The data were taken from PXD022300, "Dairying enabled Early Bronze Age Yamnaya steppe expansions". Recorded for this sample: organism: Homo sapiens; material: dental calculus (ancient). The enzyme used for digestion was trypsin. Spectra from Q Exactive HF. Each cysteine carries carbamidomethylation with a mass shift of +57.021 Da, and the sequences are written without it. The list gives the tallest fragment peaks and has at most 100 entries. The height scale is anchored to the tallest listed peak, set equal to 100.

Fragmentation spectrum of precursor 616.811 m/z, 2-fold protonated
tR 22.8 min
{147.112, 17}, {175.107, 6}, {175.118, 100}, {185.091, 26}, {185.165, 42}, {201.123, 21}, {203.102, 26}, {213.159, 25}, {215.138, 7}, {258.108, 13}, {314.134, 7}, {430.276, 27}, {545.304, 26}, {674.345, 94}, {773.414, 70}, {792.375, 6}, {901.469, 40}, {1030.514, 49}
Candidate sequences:
#1 TTEQVEDAALR (firm)
Mods: none
Chemical formula: C50H85N15O21
Cleavages seen: 7 of 10
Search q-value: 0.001
Measured neutral mass: 1231.607 Da
What each peak is: y1 (175.118) | y4 (430.276) | y5 (545.304) | y6 (674.345) | y7 (773.414) | y8 (901.469) | y9 (1030.514) | b2 (203.102) | b2-18 (185.091) | b3-18 (314.134) | a2 (175.107) | int. EQ (258.108)